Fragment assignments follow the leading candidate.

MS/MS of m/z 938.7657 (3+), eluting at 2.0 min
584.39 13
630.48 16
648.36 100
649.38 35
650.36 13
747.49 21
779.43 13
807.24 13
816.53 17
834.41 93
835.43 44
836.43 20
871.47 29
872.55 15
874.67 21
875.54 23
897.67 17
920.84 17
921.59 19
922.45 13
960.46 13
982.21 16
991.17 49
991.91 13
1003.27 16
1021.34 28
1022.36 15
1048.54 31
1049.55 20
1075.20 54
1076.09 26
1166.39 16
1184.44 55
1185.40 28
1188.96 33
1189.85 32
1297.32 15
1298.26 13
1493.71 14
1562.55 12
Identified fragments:
648.36	y6
834.41	y7 +W
1048.54	y9 +LT
897.67	y15^2
807.24	b8
1021.34	b10 +TL
1184.44	b11 +Y
1493.71	b14 +PVL
747.49	b14^2
991.17	b18^2
1003.27	b10-H2O
1166.39	b11-H2O
982.21	b18-H2O^2
1075.20	b19-H2O^2
1297.32	b23-H2O^2
649.38	y6 isotope
835.43	y7 isotope
1022.36	b10 isotope
1049.55	y9 isotope
1185.40	b11 isotope
Proposed peptides:
1. EDGGDM[Oxidation]ADTLYPVLSWLTWPM[Oxidation]SIGK [good, 90%]
PTMs: oxidation on M6 and oxidation on M21; Theoretical neutral mass: 2813.2928 Da; Matched intensity: 65%; Backbone bonds with an ion: 7 of 24; Order not shown by the fragments: E1-D8, T9-L10, P12-L14, S15-W16, L17-T18, P20-K25

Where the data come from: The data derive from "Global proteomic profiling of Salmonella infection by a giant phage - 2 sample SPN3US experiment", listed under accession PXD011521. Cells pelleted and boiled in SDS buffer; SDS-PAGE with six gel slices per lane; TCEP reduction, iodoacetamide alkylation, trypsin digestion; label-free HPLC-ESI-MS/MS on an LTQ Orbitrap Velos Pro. For digestion, trypsin was used. The measurements were made on LTQ Orbitrap Velos. Expect fragment mass errors of up to 0.5 m/z.